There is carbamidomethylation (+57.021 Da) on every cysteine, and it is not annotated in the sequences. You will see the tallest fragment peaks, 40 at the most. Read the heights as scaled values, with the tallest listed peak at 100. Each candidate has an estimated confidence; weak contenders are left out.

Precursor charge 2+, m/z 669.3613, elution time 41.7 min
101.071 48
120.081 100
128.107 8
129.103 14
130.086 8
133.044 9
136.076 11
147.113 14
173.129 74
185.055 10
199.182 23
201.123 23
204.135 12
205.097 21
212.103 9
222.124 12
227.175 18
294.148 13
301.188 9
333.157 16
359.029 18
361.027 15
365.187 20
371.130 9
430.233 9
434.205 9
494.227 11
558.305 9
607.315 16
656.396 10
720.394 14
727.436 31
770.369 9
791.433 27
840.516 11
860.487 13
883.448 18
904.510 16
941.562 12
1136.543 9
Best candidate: FGQTLAILEAM(ox)K
Match confidence: very strong
PTMs: oxidation on M11; Elemental formula: C60H100N14O18S; Calculated monoisotopic mass: 1336.7061 Da; Precursor error: +1.5 ppm; Bonds covered: 10 of 11; Neutral mass: 1336.708 Da
Marked peaks: 120.081 = imm. F, 101.071 = imm. Q, 727.436 = y7-CH4SO+, 791.433 = y7+, 205.097 = b2+, 365.187 = y3+, 607.315 = y5+, 904.510 = y8+, 333.157 = b3+, 129.103 = y1-H2O+, 147.113 = y1+, 720.394 = y6+, 294.148 = y2+, 941.562 = y9-CH4SO+, 840.516 = y8-CH4SO+, 494.227 = y4+, 656.396 = y6-CH4SO+, 558.305 = y10-H2O++, 301.188 = y3-CH4SO+, 434.205 = b4+, 130.086 = y1-NH3+

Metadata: Protein digestion was performed with trypsin. The measurements used Q Exactive HF as the mass spectrometer and HCD for fragmentation.